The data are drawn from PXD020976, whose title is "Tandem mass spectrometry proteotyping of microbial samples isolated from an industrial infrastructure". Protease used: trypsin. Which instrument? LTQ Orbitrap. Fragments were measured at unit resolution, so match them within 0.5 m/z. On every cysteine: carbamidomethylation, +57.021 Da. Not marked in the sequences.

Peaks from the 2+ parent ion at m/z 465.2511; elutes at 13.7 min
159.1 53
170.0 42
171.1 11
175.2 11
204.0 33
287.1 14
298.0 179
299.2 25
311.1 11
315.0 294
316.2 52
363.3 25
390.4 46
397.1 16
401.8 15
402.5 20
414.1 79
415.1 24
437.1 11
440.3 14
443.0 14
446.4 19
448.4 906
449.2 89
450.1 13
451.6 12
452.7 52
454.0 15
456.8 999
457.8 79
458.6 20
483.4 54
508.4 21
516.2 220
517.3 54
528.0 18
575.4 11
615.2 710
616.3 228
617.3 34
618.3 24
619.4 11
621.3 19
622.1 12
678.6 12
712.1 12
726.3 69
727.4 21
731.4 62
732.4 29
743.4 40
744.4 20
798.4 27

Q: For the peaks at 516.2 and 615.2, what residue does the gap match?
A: A gap of 99.0 fits valine (V), residue mass 99.1.

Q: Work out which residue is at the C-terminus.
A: R, arginine.

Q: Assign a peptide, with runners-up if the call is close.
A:
1. WQVNGGLR 99%

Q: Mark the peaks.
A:
615.2	y6
315.0	b2
616.3	y6 13C
516.2	y5
298.0	b2-NH3
414.1	b3
726.3	y7-NH3
517.3	y5 13C
743.4	y7
415.1	b3 13C
744.4	y7 13C

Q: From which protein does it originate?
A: TonB-dependent receptor BfrD (bfrD, A0ABM9IQM6, Ralstonia pickettii), residues 472 to 479; it is shared, with other genes numbering 3.

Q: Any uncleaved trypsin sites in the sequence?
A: No missed cleavages.

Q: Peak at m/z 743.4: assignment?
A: For m/z 743.4, the assignment is y7: the last 7 residues (QVNGGLR), charge 1+.

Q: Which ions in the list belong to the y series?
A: y5, y6 and y7.